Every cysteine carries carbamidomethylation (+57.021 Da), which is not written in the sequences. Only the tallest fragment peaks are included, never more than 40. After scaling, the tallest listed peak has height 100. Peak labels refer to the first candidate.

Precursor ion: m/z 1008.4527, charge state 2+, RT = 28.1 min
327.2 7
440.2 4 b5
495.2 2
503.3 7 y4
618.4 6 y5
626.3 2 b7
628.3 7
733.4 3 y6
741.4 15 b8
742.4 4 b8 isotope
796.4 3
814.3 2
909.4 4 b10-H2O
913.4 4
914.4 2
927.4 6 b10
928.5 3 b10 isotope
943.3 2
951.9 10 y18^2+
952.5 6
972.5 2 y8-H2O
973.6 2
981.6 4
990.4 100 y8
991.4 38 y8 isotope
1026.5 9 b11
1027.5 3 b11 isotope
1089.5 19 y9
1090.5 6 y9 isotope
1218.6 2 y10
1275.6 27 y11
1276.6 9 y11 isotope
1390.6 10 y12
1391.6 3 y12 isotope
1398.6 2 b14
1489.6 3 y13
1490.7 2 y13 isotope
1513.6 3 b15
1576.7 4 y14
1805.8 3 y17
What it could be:
  LPGGDSVDGEVPCDDQTVR 0.99
Molecular formula: C81H130N24O34S
Calculated mass: 2014.8902 Da
Precursor mass error: +0.3 ppm
Backbone bonds with an ion: 12 of 18
Species: Trypanosoma brucei
Residues whose order the peaks leave open: G3-D5, P12-C13, Q16-R19

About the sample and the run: In terms of species, the sample is from Trypanosoma brucei brucei TREU927. Reduction (TCEP), alkylation (iodoacetamide), Lys-C and trypsin digestion, Sep-Pak tC18 cleanup; LC-MS/MS on LTQ Orbitrap Elite, 120,000 resolution MS1, ion trap fragmentation. Conditions of this sample: strain: TREU927; material: affinity-purified mitoribosomal small subunit assembly intermediate. The peptides come from proteins digested with trypsin. Measurements were performed with LTQ Orbitrap Elite as the instrument. MS2 resolution: low (0.5 m/z tolerance).